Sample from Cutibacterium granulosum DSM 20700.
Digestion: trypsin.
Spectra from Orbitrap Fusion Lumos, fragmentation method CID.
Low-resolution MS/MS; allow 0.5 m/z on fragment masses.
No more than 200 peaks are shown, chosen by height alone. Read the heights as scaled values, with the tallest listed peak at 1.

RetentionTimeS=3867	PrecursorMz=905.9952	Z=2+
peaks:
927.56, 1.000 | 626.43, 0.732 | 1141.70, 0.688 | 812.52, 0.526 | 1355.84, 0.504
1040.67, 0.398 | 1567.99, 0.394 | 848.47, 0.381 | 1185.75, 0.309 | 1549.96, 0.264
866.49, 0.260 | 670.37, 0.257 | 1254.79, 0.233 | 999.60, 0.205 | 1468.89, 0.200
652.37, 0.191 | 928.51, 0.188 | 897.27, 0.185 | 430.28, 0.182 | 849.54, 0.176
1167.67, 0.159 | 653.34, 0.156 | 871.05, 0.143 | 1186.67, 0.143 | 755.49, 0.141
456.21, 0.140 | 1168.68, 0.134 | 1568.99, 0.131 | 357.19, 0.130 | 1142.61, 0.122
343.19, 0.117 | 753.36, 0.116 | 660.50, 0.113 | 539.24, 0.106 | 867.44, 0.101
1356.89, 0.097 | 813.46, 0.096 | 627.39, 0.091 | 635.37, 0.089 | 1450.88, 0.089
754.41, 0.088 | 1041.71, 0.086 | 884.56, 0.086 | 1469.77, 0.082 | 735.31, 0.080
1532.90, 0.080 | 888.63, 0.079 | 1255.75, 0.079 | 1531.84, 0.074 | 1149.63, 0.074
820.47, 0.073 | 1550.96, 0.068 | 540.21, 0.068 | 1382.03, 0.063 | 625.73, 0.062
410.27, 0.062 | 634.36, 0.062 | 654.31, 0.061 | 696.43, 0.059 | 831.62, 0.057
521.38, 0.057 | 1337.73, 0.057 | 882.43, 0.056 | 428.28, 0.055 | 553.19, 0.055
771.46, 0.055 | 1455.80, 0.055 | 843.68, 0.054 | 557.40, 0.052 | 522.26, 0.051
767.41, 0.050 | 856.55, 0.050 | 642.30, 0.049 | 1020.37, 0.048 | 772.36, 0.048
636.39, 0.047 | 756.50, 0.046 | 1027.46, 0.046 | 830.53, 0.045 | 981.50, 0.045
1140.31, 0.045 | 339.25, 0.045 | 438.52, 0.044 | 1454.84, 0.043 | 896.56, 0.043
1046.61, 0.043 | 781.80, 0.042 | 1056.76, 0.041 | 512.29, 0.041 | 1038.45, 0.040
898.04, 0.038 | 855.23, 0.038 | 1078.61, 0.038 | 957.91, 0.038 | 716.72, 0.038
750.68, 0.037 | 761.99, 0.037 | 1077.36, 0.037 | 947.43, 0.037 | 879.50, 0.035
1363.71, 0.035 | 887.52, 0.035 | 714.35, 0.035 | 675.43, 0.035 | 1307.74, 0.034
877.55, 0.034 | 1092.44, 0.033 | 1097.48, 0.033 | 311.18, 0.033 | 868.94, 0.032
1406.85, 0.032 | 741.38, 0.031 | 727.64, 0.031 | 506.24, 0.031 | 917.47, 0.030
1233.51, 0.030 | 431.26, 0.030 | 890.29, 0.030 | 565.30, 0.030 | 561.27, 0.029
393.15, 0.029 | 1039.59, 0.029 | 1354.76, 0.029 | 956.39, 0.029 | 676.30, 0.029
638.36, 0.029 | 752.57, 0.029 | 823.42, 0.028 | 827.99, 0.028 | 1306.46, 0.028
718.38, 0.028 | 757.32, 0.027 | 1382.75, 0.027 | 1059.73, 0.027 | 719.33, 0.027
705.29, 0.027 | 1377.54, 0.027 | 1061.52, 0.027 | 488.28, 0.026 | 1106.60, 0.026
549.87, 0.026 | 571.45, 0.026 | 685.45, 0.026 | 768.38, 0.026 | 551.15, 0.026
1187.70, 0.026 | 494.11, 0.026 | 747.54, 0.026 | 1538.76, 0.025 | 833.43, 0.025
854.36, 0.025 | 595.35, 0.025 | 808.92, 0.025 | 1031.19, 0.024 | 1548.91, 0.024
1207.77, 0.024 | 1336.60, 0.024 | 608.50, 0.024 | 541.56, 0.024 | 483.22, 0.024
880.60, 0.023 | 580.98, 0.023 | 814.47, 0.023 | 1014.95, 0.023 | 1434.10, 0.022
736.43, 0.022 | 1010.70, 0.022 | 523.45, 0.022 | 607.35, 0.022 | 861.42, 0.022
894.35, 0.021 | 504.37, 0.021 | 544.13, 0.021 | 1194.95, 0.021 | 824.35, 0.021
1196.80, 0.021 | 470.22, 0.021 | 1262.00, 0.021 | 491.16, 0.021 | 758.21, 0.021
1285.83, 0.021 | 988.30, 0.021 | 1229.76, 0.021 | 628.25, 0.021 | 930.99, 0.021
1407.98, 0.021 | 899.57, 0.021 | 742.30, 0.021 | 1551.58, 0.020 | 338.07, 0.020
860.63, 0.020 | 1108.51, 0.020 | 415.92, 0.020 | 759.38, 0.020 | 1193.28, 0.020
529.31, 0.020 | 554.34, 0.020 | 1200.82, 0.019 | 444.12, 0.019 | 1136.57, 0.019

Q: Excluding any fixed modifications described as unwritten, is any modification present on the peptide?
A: Nope.

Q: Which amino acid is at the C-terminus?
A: Lysine, symbol K.

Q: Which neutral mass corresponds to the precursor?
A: 1809.976 Da [(m/z − 1.00728) × 2].

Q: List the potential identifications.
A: ENLVTLTIDGEPVSVPK
P(correct): 0.95
Next best: none

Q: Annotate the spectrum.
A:
343.19,y_3+
430.28,y_4+
626.43,y_6+
755.49,y_7+
812.52,y_8+
927.56,y_9+
1040.67,y_10+
1141.70,y_11+
1254.79,y_12+
1355.84,y_13+
1567.99,y_15+
357.19,b_3+
456.21,b_4+
557.40,b_5+
670.37,b_6+
771.46,b_7+
884.56,b_8+
999.60,b_9+
1185.75,b_11+
1468.89,b_14+
608.50,y_6-H2O+
339.25,b_3-H2O+
539.24,b_5-H2O+
652.37,b_6-H2O+
753.36,b_7-H2O+
866.49,b_8-H2O+
1167.67,b_11-H2O+
1450.88,b_14-H2O+
1549.96,y_15-H2O+ or b_15-H2O+
897.27,precursor-H2O++
431.26,y_4+ M+1
627.39,y_6+ M+1
756.50,y_7+ M+1
813.46,y_8+ M+1
867.44,b_8-H2O+ M+1
928.51,y_9+ M+1
1041.71,y_10+ M+1
1142.61,y_11+ M+1
1186.67,b_11+ M+1
1255.75,y_12+ M+1
1356.89,y_13+ M+1
1469.77,b_14+ M+1
1568.99,y_15+ M+1